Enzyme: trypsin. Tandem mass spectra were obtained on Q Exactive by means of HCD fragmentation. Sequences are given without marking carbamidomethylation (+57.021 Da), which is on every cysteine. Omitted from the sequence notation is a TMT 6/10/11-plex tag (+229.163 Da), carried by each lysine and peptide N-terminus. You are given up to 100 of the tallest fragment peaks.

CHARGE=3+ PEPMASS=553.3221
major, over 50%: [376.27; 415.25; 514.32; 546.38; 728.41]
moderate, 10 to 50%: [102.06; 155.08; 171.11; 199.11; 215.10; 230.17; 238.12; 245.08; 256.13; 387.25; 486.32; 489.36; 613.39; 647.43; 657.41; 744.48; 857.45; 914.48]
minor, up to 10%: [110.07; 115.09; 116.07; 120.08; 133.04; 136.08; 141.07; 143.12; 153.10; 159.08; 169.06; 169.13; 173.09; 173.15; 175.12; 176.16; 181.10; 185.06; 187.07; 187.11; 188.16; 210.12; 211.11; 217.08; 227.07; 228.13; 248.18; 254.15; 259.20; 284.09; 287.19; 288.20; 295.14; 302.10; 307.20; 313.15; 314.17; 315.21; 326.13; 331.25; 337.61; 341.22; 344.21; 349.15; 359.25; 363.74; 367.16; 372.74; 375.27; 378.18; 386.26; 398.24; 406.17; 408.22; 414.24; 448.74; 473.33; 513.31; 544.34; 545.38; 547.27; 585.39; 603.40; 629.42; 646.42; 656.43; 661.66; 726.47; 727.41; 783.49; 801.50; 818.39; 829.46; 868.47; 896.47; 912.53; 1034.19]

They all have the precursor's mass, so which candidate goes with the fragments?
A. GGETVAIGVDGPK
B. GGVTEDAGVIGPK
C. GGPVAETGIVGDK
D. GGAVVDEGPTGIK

Choose D, GGAVVDEGPTGIK.

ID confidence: 0.99
Annotated peaks: 376.27 is y1, 489.36 is y2, 546.38 is y3, 647.43 is y4, 744.48 is y5, 372.74 is y5++, 801.50 is y6, 287.19 is b1, 344.21 is b2, 415.25 is b3, 514.32 is b4, 613.39 is b5, 728.41 is b6, 857.45 is b7, 914.48 is b8, 359.25 is y1-NH3, 629.42 is y4-H2O, 315.21 is y4-H2O++, 726.47 is y5-H2O, 363.74 is y5-H2O++, 783.49 is y6-H2O, 912.53 is y7-H2O, 896.47 is b8-H2O, 259.20 is a1, 387.25 is a3, 486.32 is a4, 585.39 is a5, 829.46 is a7, 141.07 is internal-TG-H2O, 143.12 is internal-AV-CO, 155.08 is internal-GP, 159.08 is internal-TG, 169.06 is internal-EG-H2O, 171.11 is internal-AV, 181.10 is internal-PT-H2O, 187.07 is internal-EG, 187.11 is internal-VD-CO, 199.11 is internal-PT, 215.10 is internal-VD, 217.08 is internal-DE-CO, 227.07 is internal-DE-H2O, 228.13 is internal-GAV, 238.12 is internal-GPT-H2O, 245.08 is internal-DE, 256.13 is internal-GPT, 284.09 is internal-DEG-H2O, 302.10 is internal-DEG, 313.15 is internal-GPTG, 314.17 is internal-VVD, 102.06 is imm E, 230.17 is intact tag